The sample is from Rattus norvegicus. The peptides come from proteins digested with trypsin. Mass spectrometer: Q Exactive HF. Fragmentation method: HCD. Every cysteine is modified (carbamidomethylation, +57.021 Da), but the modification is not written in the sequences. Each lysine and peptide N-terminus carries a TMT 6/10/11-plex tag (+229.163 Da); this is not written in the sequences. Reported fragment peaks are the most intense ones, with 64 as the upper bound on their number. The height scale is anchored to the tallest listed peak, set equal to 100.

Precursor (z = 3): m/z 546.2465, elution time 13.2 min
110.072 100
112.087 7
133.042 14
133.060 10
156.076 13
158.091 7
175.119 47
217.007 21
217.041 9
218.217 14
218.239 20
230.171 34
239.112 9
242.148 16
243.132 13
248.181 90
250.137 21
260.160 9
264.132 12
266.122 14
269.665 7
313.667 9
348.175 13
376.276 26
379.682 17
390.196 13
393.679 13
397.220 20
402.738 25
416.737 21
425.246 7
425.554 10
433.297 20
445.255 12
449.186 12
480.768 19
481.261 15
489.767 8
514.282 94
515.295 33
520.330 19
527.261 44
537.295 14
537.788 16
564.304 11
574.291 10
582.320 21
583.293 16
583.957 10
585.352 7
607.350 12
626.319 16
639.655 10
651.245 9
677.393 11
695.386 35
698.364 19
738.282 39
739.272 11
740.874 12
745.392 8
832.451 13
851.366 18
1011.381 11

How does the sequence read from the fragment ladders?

Given a precursor m/z of 546.2465 and a charge of 3+, the neutral mass equals 1635.718 Da.

The y ions, taken from the C-terminus, build up from water plus a proton (19.018):
y1 175.119: +156.101 = R
y3 449.186: +274.067 = possibly C(+57.02) + N
y5 651.245: +202.059 = possibly A + M, or D + S
y6 738.282: +87.037 = S
y7 851.366: +113.084 = L/I
y8 1011.381: +160.015 = C(+57.02)
From the last y ion to the whole peptide (MH+): 625.34 = a gap (residues unknown)

b ladder from the N-terminus, baseline proton = 1.007:
b1 390.196: +389.189 = C(+57.02) with the terminal +229.16
b2 527.261: +137.065 = H
b3 626.319: +99.058 = V

Combined: CHVCLS<gap 202.059><gap 274.067>R. These steps give only the mass of each gap. Any L could be I.

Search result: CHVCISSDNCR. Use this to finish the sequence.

- SD: calculated 202.059, observed 202.059
- NC[Carbamidomethyl]: calculated 274.074, observed 274.067
Whole peptide: calculated 1635.712 Da, measured 1635.718.

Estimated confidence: 0.99
Labelled peaks:
110.072  imm H
112.087  imm R-NH3
133.042  imm C(cam)
158.091  y1-NH3
175.119  y1
230.171  cleaved tag
264.132  b2^2+
313.667  b3^2+
390.196  b1
393.679  b4^2+
449.186  y3
527.261  b2
626.319  b3
651.245  y5
738.282  y6
851.366  y7
1011.381  y8